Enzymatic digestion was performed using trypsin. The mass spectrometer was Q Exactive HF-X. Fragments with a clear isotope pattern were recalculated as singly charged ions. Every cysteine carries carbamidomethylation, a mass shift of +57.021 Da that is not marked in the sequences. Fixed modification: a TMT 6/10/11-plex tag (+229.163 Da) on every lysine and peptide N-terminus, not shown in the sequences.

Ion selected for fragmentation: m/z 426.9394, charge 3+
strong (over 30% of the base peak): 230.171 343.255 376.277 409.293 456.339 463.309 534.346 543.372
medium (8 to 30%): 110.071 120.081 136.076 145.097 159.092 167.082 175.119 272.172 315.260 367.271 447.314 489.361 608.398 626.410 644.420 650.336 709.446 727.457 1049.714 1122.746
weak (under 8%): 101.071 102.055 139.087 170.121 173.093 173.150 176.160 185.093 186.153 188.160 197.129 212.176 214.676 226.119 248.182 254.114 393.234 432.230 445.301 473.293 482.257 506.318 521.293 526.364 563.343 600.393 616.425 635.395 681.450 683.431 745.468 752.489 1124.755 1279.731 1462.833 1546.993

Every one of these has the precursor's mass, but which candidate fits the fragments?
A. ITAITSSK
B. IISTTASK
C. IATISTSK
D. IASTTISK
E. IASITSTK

B - IISTTASK.

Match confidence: near certain
Assignments:
ion	m/z
y2	463.309
cleaved tag	230.171
b1	343.255
y1	376.277
b2	456.339
y3	534.346
b3	543.372
b4-H2O	626.410
a1	315.260
b5-H2O	727.457
b4	644.420
internal-TA-CO	145.097
y4	635.395
y2-H2O	445.301
a4	616.425
internal-TA	173.093
b5	745.468